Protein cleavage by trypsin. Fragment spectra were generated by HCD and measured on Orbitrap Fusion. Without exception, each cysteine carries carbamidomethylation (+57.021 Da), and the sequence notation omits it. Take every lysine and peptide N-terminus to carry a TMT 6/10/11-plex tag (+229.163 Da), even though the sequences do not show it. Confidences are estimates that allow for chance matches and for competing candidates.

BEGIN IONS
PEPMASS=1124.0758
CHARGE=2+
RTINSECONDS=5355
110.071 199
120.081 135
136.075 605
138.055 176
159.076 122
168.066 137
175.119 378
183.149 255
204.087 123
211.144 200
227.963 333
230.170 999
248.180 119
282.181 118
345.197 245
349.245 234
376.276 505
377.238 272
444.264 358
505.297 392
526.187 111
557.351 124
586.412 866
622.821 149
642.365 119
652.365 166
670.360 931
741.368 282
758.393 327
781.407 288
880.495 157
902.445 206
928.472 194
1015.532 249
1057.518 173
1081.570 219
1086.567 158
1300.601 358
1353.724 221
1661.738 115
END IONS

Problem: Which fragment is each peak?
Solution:
376.276: y1
586.412: y3
377.238: b1
505.297: b2
652.365: b3
781.407: b4
928.472: b5
1057.518: b6
1300.601: b8
1661.738: b11
349.245: a1
120.081: F immonium
230.170: cleaved tag

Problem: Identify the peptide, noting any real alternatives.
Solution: FQFEFEQDMTEPLK (high, 99%)

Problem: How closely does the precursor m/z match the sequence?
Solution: +1.6 ppm, based on a calculated m/z of 1124.0740.